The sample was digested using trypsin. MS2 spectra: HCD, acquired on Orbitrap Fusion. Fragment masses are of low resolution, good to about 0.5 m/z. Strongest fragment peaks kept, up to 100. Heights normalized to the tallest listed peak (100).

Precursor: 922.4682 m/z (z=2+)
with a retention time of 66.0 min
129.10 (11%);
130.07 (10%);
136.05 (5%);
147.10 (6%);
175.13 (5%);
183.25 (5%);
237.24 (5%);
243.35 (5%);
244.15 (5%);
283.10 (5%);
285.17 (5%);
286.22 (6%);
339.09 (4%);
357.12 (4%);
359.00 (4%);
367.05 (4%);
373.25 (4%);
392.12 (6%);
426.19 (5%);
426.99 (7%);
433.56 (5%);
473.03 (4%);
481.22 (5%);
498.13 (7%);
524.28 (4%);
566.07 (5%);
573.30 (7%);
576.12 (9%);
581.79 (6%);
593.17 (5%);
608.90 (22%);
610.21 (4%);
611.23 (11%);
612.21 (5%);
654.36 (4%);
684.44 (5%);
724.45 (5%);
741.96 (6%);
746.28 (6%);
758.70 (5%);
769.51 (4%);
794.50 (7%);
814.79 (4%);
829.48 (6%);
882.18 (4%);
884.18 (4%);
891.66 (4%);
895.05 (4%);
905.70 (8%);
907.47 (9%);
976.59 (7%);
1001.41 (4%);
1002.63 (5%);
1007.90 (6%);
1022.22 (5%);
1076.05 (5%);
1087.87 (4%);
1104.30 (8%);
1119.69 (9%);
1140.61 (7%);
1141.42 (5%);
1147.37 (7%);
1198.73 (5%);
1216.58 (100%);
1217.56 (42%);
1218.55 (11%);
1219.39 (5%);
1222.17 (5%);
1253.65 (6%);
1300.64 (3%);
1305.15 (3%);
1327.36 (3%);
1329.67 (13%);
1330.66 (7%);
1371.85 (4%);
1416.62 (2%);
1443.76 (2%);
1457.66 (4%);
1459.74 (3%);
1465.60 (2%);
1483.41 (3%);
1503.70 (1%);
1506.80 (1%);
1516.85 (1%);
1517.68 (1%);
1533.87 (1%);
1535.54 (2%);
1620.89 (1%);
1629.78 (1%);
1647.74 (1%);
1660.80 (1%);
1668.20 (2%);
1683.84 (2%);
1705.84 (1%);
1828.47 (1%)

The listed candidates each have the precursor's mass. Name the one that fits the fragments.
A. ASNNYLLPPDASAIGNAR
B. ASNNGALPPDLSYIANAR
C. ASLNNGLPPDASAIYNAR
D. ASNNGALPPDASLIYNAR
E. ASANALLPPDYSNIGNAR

Option B.

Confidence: 0.99
Peak assignments:
* 136.05 = imm. Y
* 175.13 = y1
* 426.19 = b5-H2O
* 498.13 = b6-NH3
* 608.90 = y11^2+
* 610.21 = b7-H2O
* 611.23 = b7-NH3
* 612.21 = b7-NH3 M+1
* 907.47 = y8
* 1119.69 = y10
* 1216.58 = y11
* 1217.56 = y11 M+1
* 1300.64 = b13
* 1329.67 = y12
* 1330.66 = y12 M+1
* 1457.66 = y14